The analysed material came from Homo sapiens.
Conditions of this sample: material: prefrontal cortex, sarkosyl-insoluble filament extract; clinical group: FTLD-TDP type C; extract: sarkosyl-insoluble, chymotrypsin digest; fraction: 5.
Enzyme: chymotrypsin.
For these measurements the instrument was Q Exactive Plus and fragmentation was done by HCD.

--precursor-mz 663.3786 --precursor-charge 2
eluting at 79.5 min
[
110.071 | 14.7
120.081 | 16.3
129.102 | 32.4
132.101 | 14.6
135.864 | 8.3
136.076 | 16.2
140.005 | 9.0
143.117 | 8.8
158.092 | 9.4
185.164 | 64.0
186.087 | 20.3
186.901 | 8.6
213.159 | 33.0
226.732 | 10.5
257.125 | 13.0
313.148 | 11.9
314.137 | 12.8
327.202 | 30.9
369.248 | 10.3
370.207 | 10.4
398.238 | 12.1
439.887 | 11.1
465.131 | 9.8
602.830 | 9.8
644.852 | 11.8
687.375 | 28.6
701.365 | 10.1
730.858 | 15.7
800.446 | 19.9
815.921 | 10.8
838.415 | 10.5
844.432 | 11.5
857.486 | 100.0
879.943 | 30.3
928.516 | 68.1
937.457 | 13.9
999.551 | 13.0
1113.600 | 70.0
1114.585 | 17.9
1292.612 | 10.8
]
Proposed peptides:
#1 LVNAAGINRDGLL: 0.99
Modified residues: none
Monoisotopic mass: 1324.7463 Da
Explained intensity: 57%
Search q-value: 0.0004
Protein: 3-oxoacyl-[acyl-carrier-protein] reductase (CBR4, Q8N4T8)
Residues: 80-92
Species: Homo sapiens
Neutral mass: 1324.743 Da
Peak labels: 132.101 [y_1], 158.092 [internal NA-CO], 185.164 [a_2], 186.087 [internal NA], 213.159 [b_2], 257.125 [internal NAA], 327.202 [b_3], 398.238 [b_4], 687.375 [y_6], 857.486 [y_8], 928.516 [y_9], 999.551 [y_10], 1113.600 [y_11]